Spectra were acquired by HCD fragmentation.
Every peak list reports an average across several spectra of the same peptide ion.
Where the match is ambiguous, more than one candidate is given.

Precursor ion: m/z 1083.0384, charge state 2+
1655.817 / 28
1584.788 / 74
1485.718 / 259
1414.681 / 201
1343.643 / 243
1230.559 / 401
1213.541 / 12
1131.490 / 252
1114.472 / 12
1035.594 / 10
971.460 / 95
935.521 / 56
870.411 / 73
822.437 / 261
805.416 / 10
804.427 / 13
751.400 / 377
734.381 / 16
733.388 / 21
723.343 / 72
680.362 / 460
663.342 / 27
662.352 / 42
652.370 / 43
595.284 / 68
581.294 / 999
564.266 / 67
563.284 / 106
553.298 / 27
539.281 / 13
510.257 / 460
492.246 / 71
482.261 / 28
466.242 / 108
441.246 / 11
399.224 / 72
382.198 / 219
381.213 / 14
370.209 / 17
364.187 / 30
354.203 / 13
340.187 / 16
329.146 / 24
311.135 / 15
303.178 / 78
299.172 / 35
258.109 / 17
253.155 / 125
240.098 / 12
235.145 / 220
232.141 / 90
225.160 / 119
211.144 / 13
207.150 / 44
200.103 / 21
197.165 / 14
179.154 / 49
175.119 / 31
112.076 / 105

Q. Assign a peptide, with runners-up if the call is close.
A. (ac)-PLEQAVAAIVC(cam)TFQEYAGR (99%)

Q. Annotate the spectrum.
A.
| m/z | ion |
|---|---|
| 581.294 | b5 |
| 510.257 | b4 |
| 680.362 | b6 |
| 1230.559 | y10 |
| 751.400 | b7 |
| 822.437 | b8 |
| 1485.718 | y13 |
| 1131.490 | y9 |
| 1343.643 | y11 |
| 235.145 | b2-18 |
| 382.198 | b3 |
| 1414.681 | y12 |
| 253.155 | b2 |
| 225.160 | a2 |
| 466.242 | y4 |
| 563.284 | b5-18 |
| 112.076 | a1 |
| 971.460 | y8 |
| 232.141 | y2 |
| 303.178 | y3 |
| 1584.788 | y14 |
| 870.411 | y7 |
| 723.343 | y6 |
| 492.246 | b4-18 |
| 595.284 | y5 |
| 564.266 | b5-17 |
| 935.521 | b9 |
| 652.370 | a6 |
| 662.352 | b6-18 |
| 299.172 | int QAV |
| 175.119 | y1 |
| 364.187 | b3-18 |
| 1655.817 | y15 |
| 482.261 | a4 |
| 663.342 | b6-17 |
| 553.298 | a5 |
| 329.146 | int EQA |
| 200.103 | int QA |
| 733.388 | b7-18 |
| 258.109 | int EQ |
| 370.209 | int QAVA |
| 734.381 | b7-18 iso1 |
| 311.135 | int EQA-18 |
| 354.203 | a3 |
| 804.427 | b8-18 |
| 1114.472 | y9-17 |
| 240.098 | int EQ-18 |
| 1213.541 | y10-17 |
| 805.416 | b8-17 |

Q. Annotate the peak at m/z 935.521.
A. m/z 935.521, ion b9, the first 9 residues (PLEQAVAAI), charge 1+.